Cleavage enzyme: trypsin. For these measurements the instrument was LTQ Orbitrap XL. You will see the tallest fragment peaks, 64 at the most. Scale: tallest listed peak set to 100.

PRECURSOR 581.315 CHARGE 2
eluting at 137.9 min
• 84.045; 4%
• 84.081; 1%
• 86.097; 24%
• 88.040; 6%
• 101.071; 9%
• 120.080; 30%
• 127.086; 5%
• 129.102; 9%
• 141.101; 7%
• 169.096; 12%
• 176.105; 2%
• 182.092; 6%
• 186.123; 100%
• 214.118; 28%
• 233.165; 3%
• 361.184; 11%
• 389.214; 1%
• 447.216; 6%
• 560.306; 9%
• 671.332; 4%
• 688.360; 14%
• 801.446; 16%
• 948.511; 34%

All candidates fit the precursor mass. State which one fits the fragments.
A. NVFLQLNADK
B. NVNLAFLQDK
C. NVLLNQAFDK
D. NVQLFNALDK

A. The b and y ion matches total 7 for A, 2 for B, 2 for C and 3 for D.

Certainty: 0.99
Explained peaks: 84.05: Q-NH3 immonium, 84.08: K-NH3 immonium, 86.10: L/I immonium, 88.04: D immonium, 101.07: Q immonium, 120.08: F immonium, 129.10: y1-H2O, 186.12: a2, 214.12: b2, 361.18: b3, 389.21: FLQ internal, 447.22: y4, 560.31: y5, 671.33: y6-NH3, 688.36: y6, 801.45: y7, 948.51: y8